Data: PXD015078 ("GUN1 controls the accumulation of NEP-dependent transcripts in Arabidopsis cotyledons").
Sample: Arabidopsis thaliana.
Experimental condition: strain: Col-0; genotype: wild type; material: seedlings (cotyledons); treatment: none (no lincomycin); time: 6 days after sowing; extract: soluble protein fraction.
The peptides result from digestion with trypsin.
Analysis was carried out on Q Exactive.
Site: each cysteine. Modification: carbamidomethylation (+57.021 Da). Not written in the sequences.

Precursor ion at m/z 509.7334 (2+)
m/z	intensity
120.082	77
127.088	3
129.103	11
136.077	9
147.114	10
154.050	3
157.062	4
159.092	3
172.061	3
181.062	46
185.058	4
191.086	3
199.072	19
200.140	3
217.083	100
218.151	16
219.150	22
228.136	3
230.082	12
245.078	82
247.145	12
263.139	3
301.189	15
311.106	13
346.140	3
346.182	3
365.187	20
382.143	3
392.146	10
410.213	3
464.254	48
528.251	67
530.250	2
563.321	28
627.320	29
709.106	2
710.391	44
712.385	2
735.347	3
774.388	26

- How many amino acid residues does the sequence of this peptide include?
  Residues: 8.

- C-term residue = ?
  Lysine (K)

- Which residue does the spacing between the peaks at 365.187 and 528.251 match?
  The gap equals 163.064 and corresponds to tyrosine (Y), which has a residue mass of 163.063.

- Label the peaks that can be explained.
  y1 +K at 147.114, y2 +A at 218.151, y3 +M(+15.99) at 365.187, y4 +Y at 528.251, y5 +V at 627.320, y6 +F at 774.388, b2 +DE at 245.078, b3 +F at 392.146, y1-H2O at 129.103, y2-H2O at 200.140, y3-CH4SO at 301.189, y4-CH4SO at 464.254, y5-CH4SO at 563.321, y6-CH4SO at 710.391, a2 at 217.083, FV-CO internal at 219.150, FV internal at 247.145, VY internal at 263.139, YM(+15.99) internal at 311.106, YM(+15.99)A internal at 382.143, Imm-F at 120.082, Imm-Y at 136.077

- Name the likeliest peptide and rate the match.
  * DEFVYM(+15.99)AK	confident

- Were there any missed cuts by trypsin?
  There are none.

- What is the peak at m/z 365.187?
  m/z 365.187 = y3; the last 3 residues (MAK), charge 1+.